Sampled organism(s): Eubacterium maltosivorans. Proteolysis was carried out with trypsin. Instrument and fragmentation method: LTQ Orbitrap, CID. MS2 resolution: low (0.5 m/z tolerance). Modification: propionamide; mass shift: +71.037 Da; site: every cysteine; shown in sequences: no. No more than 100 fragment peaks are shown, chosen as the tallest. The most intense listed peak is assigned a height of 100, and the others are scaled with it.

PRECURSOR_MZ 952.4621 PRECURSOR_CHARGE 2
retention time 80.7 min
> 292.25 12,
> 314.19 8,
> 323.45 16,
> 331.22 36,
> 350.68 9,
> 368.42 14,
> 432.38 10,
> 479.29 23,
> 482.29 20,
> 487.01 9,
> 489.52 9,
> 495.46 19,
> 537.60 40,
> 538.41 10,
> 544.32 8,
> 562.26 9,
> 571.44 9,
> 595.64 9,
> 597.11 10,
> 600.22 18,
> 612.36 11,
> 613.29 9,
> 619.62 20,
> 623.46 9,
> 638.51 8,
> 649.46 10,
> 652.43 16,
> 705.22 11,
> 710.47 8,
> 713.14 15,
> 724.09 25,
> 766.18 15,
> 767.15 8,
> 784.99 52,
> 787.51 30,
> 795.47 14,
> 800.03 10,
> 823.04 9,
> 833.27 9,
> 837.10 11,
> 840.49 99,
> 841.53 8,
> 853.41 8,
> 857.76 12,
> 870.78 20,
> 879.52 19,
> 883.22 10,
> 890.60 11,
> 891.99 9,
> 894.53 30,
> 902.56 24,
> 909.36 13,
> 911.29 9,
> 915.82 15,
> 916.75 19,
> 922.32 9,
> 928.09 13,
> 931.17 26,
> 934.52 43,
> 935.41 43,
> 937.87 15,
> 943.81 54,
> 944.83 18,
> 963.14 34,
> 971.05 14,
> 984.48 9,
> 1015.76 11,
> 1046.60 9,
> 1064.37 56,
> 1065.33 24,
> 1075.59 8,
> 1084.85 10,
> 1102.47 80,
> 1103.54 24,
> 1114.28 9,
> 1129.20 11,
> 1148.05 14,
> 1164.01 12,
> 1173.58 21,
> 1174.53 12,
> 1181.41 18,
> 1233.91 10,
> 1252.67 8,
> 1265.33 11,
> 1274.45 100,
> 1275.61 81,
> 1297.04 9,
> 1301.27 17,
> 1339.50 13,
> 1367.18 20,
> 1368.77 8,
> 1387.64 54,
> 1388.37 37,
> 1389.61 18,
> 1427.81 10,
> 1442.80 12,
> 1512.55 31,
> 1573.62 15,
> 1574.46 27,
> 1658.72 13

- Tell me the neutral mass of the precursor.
  It comes to 1902.910 Da, via (m/z − 1.00728) × 2.

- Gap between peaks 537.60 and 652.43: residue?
  Spacing 114.83 -> aspartate (D), residue mass 115.03.

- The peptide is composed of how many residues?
  Peptide length = 17 residues.

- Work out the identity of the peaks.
  314.19 -> b3-NH3, 331.22 -> b3, 537.60 -> y4, 538.41 -> y4 isotope, 612.36 -> b6-H2O, 652.43 -> y5, 787.51 -> y14 2+, 837.10 -> y15 2+, 840.49 -> y7, 841.53 -> y7 isotope, 943.81 -> precursor-H2O 2+, 1064.37 -> b10, 1065.33 -> b10 isotope, 1102.47 -> y9, 1103.54 -> y9 isotope, 1173.58 -> y10, 1174.53 -> y10 isotope, 1252.67 -> b12, 1274.45 -> y11, 1275.61 -> y11 isotope, 1387.64 -> y12, 1512.55 -> b14-H2O, 1573.62 -> y14, 1658.72 -> b15

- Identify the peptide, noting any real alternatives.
  CGVGEITAFDTSDYKVK
Reliability: confident, 99%

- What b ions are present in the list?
  b3, b10, b12 and b15.